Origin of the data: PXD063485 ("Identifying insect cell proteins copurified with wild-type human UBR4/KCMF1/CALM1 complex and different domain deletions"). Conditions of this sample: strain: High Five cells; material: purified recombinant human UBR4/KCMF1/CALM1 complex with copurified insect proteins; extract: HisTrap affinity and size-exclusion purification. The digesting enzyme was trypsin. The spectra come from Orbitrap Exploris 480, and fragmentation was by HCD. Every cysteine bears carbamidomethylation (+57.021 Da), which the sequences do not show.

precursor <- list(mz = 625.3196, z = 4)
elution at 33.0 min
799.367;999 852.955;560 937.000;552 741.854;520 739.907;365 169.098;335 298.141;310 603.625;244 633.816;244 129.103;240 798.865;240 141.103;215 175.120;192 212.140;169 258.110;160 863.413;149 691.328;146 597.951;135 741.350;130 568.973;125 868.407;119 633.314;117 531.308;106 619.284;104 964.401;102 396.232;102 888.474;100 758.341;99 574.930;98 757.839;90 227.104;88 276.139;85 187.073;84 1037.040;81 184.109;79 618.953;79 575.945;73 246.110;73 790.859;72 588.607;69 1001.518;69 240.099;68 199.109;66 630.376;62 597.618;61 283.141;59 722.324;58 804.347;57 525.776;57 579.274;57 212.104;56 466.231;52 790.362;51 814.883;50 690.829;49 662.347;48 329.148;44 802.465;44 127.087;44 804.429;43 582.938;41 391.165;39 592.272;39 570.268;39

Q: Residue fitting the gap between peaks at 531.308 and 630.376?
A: It works out to 99.068, which fits valine (V) (residue mass 99.068).

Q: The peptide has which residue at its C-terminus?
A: That is arginine (R).

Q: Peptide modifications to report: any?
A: No modification to report.

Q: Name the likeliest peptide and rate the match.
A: EGAAPAEPAPEPARGHASTAVWVAR - 0.99

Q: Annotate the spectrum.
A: 175.12: y1, 531.31: y4, 630.38: y5, 802.47: y7, 739.91: y14^2, 804.43: y15^2, 852.96: y16^2, 568.97: y16^3, 888.47: y17^2, 937.00: y18^2, 1001.52: y19^2, 1037.04: y20^2, 187.07: b2, 258.11: b3, 329.15: b4, 240.10: b3-H2O, 298.14: internal-PAE, 466.23: internal-PAEPA

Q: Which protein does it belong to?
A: Coatomer subunit alpha (LOC113495443, A0A7E5VNQ1), residues 404 to 428.